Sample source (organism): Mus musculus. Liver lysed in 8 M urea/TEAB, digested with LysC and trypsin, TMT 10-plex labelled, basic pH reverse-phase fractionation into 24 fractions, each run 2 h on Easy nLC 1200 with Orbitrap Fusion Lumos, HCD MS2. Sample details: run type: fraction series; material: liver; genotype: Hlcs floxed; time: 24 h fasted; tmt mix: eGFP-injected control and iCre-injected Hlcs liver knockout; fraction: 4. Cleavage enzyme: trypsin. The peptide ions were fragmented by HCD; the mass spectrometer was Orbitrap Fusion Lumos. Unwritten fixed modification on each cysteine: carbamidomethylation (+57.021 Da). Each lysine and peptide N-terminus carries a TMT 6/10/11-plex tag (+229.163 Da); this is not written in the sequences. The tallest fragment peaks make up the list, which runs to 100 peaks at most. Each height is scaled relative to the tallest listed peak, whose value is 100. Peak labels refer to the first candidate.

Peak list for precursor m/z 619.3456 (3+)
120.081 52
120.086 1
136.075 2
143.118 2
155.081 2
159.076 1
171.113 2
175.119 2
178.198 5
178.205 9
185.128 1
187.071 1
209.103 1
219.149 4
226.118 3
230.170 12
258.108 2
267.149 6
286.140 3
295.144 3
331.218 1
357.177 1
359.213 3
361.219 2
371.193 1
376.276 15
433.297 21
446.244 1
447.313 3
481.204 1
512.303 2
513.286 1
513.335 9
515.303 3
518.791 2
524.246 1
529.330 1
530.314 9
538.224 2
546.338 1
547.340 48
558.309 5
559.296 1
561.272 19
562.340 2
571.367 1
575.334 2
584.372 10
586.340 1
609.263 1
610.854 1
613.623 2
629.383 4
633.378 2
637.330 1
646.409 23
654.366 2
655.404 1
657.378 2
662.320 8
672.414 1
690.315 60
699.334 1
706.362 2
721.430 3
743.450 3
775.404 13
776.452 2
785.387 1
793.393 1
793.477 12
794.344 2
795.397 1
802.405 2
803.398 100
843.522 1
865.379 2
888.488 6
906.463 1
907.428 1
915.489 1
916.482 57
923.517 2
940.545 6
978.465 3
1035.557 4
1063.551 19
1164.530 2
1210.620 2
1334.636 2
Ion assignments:
  376.276 y1
  433.297 y2
  547.340 y3
  646.409 y4
  793.477 y5
  940.545 y6
  359.213 b1
  446.244 b2
  561.272 b3
  690.315 b4
  803.398 b5
  916.482 b6
  1063.551 b7
  1210.620 b8
  529.330 y3-H2O
  530.314 y3-NH3
  629.383 y4-NH3
  776.452 y5-NH3
  923.517 y6-NH3
  785.387 b5-H2O
  331.218 a1
  662.320 a4
  775.404 a5
  888.488 a6
  1035.557 a7
  267.149 int. FF-CO
  295.144 int. FF
  120.081 Imm-F
  230.170 tag ion
Suggested sequence: ESDELIFFVNGK
Assignment confidence: 99%
Precursor mass error: +0.9 ppm; Intensity explained: 79%; Cleavages seen: 11 of 11; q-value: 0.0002; Observed mass: 1855.015 Da